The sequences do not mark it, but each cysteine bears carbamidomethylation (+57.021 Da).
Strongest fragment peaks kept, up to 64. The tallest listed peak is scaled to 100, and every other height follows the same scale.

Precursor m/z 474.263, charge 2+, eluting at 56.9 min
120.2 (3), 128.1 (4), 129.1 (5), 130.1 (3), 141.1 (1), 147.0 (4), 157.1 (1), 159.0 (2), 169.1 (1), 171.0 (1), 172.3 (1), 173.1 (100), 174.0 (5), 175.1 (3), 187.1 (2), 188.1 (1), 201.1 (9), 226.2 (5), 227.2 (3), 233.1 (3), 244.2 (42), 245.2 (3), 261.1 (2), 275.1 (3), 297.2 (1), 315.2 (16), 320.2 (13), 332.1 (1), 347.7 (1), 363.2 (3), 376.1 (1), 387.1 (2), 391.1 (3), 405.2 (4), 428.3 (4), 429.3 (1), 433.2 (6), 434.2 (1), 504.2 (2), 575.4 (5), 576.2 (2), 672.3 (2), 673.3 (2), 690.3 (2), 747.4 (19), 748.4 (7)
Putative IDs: {"SLGDFIAPK": "99%"}
Molecular formula: C44H70N10O13 | Share of listed intensity explained: 72% | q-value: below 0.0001 | From protein: Methionine synthase (metH, A0QZX6) | Protein positions: 1060-1068 | Measured neutral mass: 946.511 Da | Stretches of unproven order: S1-L2
Ions assigned:
120.2 3 imm. F
128.1 4 none
129.1 5 y1-H2O
130.1 3 none
141.1 1 none
147.0 4 y1
157.1 1 none
159.0 2 none
169.1 1 none
171.0 1 none
172.3 1 none
173.1 100 a2
174.0 5 none
175.1 3 none
187.1 2 none
188.1 1 none
201.1 9 b2
226.2 5 y2-H2O
227.2 3 none
233.1 3 none
244.2 42 y2
245.2 3 none
261.1 2 none
275.1 3 none
297.2 1 none
315.2 16 y3
320.2 13 none
332.1 1 none
347.7 1 none
363.2 3 none
376.1 1 none
387.1 2 none
391.1 3 none
405.2 4 none
428.3 4 y4
429.3 1 y4 isotope
433.2 6 none
434.2 1 none
504.2 2 none
575.4 5 y5
576.2 2 none
672.3 2 none
673.3 2 none
690.3 2 y6
747.4 19 y7
748.4 7 y7 isotope

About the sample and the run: The sample is from Mycolicibacterium smegmatis. Conditions of this sample: material: whole cells; medium: Middlebrook 7H9; time: mid-exponential phase (OD600 0.8); genotype: nagA deletion mutant. Peptides were produced with trypsin as the protease. MS/MS acquired on Orbitrap Fusion. Fragments were measured at unit resolution, so match them within 0.5 m/z.